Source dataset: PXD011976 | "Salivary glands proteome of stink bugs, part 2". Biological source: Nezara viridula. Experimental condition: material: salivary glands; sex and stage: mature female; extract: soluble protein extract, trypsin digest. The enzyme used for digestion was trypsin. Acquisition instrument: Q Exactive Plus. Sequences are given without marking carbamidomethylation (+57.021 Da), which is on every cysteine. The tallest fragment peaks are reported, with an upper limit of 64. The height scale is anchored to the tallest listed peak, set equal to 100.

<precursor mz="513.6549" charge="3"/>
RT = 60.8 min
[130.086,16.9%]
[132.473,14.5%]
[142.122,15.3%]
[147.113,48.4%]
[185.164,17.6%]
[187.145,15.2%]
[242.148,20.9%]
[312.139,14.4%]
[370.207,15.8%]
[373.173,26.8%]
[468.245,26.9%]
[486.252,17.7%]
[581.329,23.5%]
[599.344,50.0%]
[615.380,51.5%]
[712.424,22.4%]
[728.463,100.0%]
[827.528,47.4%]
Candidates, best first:
#1 ITAEALLVLQQLVK	90%
Molecular formula: C71H127N17O20; Calculated monoisotopic mass: 1537.9443 Da; Explained intensity: 89%; Bonds covered: 6 of 13; Species: Nezara viridula; Measured neutral mass: 1537.943 Da
What each peak is: y1 +K = 147.113, y5 = 615.380, y6 +L = 728.463, y7 +V = 827.528, b5 = 486.252, b6 +L = 599.344, b7 +L = 712.424, y1-17 = 130.086, b5-18 = 468.245, b6-18 = 581.329, a2 = 187.145, internal LQ = 242.148, internal LQQ = 370.207, internal TAEA = 373.173